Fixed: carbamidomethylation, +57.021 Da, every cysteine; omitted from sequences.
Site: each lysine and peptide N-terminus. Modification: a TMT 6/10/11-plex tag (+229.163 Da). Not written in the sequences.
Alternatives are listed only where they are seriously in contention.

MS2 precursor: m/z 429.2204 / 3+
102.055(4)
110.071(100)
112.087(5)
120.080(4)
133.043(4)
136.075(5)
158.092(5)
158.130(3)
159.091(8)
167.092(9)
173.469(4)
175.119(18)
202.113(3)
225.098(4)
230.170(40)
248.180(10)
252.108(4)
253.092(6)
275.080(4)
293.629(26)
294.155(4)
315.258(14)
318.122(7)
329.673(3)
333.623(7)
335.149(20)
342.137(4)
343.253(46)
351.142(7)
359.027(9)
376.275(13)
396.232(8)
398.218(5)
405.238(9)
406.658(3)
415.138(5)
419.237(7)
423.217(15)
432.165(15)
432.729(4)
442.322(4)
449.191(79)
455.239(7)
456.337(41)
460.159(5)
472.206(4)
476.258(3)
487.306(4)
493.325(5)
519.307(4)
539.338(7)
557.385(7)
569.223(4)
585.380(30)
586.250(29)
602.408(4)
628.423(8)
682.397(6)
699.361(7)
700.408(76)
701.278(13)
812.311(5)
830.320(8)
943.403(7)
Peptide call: LLEDHNCR (prob. 99%)
Molecular formula: C50[13C]4H89N16[15N]O17S | Mass error: -4.2 ppm | Explained intensity: 80% | Taxon: Chaetomium thermophilum
Assignments: Imm-E 102.055, Imm-H 110.071, Imm-R-NH3 112.087, Imm-C(cam) 133.043, y1-NH3 158.092, y1 175.119, y3^2 225.098, intact tag 230.170, int HN 252.108, int DH 253.092, int NC 275.080, y4^2 293.629, a1 315.258, y2-NH3 318.122, y2 335.149, y5-H2O^2 342.137, b1 343.253, y5^2 351.142, y6-H2O^2 406.658, b5^2 419.237, precursor-H2O^3 423.217, y3-NH3 432.165, y3 449.191, b2 456.337, y7^2 472.206, b6^2 476.258, a3 557.385, y4-NH3 569.223, b3 585.380, y4 586.250, b4-H2O 682.397, b4 700.408, y5 701.278, y6-H2O 812.311, y6 830.320, y7 943.403

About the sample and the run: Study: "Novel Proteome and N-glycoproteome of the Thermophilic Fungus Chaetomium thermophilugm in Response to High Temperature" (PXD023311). Sample source (organism): Thermochaetoides thermophila. Experimental condition: strain: CGMCC 3.17990; material: mycelium; medium: CCM medium; time: 3 days growth; temperature: 30, 50 and 55 °C mixed in one TMT set; fraction: 9. Proteolytic enzyme: trypsin. Acquired on Q Exactive Plus with HCD.